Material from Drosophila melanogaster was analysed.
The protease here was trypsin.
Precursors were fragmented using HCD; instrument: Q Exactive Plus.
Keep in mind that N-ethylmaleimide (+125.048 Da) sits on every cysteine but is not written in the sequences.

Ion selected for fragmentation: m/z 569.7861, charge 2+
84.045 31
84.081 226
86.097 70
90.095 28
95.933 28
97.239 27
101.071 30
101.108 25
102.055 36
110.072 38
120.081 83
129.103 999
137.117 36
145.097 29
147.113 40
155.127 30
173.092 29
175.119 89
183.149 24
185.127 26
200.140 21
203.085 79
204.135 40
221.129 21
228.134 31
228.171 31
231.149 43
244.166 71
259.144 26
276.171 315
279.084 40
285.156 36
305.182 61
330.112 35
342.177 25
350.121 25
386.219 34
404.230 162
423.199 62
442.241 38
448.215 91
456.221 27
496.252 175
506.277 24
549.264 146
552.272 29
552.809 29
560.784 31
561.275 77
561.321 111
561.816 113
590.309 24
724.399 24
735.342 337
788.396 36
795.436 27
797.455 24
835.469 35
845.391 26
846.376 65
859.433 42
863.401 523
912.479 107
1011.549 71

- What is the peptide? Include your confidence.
  FKQWTGSER
Match probability: 99%

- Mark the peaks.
  y1 175.119 | y4 448.215 | y5 549.264 | y6 735.342 | y7 863.401 | y8^2 496.252 | b2 276.171 | b3 404.230 | b4 590.309 | y7-18 845.391 | y7-17 846.376 | y7-18^2 423.199 | b2-17 259.144 | b3-18 386.219 | prec-18^2 560.784 | prec-17^2 561.275 | imm(E-18) 84.045 | imm(K-17) 84.081 | imm(Q) 101.071 | imm(K) 101.108 | imm(E) 102.055 | imm(F) 120.081
Another precursor seems to contribute: KVDELLHTGK [z=2] - y1 147.113 | y2 204.135 | b2 228.171 | y3 305.182 | y4 442.241 | y7 797.455 | b7 835.469 | y8 912.479 | y9 1011.549